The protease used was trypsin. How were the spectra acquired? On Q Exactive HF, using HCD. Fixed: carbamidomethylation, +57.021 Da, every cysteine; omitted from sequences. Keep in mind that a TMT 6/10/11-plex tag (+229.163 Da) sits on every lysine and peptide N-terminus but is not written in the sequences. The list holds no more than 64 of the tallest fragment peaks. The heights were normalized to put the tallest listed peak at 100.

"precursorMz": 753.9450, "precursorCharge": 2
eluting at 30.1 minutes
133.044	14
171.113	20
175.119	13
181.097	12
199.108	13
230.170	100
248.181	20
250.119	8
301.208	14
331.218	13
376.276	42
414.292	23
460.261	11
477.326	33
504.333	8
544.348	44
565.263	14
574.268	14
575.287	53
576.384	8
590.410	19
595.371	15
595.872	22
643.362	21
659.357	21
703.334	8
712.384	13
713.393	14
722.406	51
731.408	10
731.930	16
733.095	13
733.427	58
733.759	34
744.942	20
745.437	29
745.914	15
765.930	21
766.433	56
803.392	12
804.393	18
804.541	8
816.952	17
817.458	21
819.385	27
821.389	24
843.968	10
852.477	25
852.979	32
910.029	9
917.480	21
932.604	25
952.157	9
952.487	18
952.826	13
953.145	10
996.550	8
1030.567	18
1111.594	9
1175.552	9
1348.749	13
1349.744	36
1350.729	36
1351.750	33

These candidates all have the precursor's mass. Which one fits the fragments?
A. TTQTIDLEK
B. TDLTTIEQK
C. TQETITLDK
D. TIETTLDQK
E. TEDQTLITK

E (TEDQTLITK).

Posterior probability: 99%
What each peak is: intact tag (230.170), b1 (331.218), y1 (376.276), b2 (460.261), y2 (477.326), b3 (575.287), y3 (590.410), p-18^2 (744.942), p-17^2 (745.437), b5 (804.393), y5 (804.541), b6 (917.480), y6 (932.604), b7 (1030.567)